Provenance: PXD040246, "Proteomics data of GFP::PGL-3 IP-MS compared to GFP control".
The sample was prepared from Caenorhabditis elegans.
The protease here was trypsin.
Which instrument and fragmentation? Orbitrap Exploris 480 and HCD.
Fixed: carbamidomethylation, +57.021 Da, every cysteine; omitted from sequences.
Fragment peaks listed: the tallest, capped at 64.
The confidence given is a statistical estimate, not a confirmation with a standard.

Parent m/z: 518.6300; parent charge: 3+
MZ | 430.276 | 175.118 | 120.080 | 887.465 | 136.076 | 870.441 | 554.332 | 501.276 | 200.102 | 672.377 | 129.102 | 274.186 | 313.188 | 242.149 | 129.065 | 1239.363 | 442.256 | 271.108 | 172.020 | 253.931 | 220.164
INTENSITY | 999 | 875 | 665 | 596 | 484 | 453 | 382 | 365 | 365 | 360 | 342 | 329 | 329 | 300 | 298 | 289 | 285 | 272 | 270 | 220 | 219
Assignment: AGALQLISQNQGVVR (99%)
Elemental formula: C66H116N22O21
Calculated mass: 1552.8685 Da
Share of listed intensity explained: 61%
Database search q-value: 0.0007
Neutral mass: 1552.868 Da
Residues the ladder does not order: A1-G2, Q5-L6, S8-Q9, N10-Q11, G12-V13
Fragment ions: 129.065 b2, 175.118 y1, 200.102 b3, 242.149 internal LQ, 274.186 y2, 313.188 b4, 430.276 y4, 554.332 b6, 672.377 y6, 870.441 y8-NH3, 887.465 y8